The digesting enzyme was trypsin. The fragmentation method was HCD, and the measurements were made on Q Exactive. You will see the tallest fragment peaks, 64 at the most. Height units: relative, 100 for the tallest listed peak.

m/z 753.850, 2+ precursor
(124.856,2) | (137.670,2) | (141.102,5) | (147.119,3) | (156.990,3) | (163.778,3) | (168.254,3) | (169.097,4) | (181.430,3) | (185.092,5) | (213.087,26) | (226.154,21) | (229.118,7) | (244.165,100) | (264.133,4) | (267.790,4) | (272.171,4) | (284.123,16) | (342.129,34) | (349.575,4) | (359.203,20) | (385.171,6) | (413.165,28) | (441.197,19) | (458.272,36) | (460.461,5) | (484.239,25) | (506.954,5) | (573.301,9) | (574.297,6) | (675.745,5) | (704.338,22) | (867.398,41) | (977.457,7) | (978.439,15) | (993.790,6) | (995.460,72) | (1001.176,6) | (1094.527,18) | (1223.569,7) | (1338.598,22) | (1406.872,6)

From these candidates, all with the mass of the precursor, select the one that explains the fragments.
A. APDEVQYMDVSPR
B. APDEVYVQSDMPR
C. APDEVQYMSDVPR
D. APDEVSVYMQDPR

A
b and y ions matched to peaks: 13 for A, 8 for B, 11 for C and 8 for D.

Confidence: 99%
Annotation:
141.10,a2
169.10,b2
185.09,int SP
213.09,int PD
229.12,int EV
272.17,y2
284.12,b3
342.13,int PDE
359.20,y3
385.17,a4
413.17,b4
441.20,int PDEV
458.27,y4
573.30,y5
704.34,y6
867.40,y7
977.46,y8-H2O
978.44,y8-NH3
995.46,y8
1094.53,y9
1223.57,y10
1338.60,y11